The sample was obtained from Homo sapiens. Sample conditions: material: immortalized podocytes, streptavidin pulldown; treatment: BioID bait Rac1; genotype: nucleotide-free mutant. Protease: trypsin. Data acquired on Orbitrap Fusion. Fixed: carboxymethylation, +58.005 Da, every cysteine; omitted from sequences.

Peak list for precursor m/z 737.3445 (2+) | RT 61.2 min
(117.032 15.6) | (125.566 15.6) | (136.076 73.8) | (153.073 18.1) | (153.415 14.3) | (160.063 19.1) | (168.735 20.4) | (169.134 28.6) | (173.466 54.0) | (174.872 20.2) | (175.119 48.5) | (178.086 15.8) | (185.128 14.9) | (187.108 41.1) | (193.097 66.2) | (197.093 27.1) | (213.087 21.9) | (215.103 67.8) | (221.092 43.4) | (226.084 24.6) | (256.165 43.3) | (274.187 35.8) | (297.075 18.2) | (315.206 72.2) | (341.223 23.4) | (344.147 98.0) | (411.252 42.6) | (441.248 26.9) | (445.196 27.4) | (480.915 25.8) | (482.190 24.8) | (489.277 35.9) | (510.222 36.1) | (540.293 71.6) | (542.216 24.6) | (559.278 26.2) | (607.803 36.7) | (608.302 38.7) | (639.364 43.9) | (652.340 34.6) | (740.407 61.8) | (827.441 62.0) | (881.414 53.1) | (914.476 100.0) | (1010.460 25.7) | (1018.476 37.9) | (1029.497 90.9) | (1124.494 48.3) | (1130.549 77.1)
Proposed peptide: [Formyl]-SVETDSSTVEHVR
Probability correct: 0.90
Modified residues: formylation on the N-terminus | Elemental formula: C59H96N18O26 | Mass error: +0.1 ppm | Matched intensity: 46% | Bonds covered: 11 of 12 | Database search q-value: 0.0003 | Measured neutral mass: 1472.674 Da | Order not fixed by the main ion series: S1-V2
Fragment annotation:
- y(1), 175.119
- a(2), 187.108
- b(2)-18, 197.093
- b(2), 215.103
- y(2), 274.187
- b(3), 344.147
- y(3), 411.252
- b(4), 445.196
- y(4), 540.293
- b(5)-18, 542.216
- y(5), 639.364
- y(6), 740.407
- y(7), 827.441
- y(8), 914.476
- y(9), 1029.497
- y(10), 1130.549